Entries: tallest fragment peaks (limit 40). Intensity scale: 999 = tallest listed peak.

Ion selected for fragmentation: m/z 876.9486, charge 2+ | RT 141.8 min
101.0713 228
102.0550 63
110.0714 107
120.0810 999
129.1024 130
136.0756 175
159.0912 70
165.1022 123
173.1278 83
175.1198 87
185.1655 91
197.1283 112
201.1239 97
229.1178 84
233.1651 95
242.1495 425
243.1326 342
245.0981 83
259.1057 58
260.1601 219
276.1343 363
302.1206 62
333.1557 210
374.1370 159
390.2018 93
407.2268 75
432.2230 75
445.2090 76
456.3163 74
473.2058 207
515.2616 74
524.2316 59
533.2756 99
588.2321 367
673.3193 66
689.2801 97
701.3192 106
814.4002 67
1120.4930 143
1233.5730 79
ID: FGQVTPM[+15.9949]EVDILFQL 85% / FGQVTP[+15.9949]MEVDILFQL 10%
Mods: oxidation on M7; Molecular formula: C81H125N17O24S; Monoisotopic mass: 1751.8804 Da; Mass error: +1.3 ppm; Matched intensity: 65%; Cleavages seen: 7 of 14; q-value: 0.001; Protein match: Electrogenic aspartate/glutamate antiporter SLC25A13, mitochondrial (Slc25a13, Q9QXX4); Protein positions: 261-275; Peptide ends: one end was not made by the enzyme; Stretches of unproven order: F1-Q3, P6-D10, Q14-L15
Peaks accounted for (top candidate):
260.16  y2
407.23  y3
333.16  b3
432.22  b4
533.28  b5
1120.49  b10
1233.57  b11
242.15  y2-H2O
243.13  y2-NH3
390.20  y3-NH3
515.26  b5-H2O
374.14  internal-PM[+15.9949]E
445.21  internal-VTPM[+15.9949]
473.21  internal-PM[+15.9949]EV
588.23  internal-PM[+15.9949]EVD
701.32  internal-PM[+15.9949]EVDI
101.07  imm(Q)
102.06  imm(E)
120.08  imm(F)

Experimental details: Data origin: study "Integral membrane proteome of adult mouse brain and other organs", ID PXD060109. Species: Mus musculus. Sample conditions: genotype: wild type; material: heart; extract: integral membrane fraction (carbonate-extracted); time: adult. enzyme=trypsin.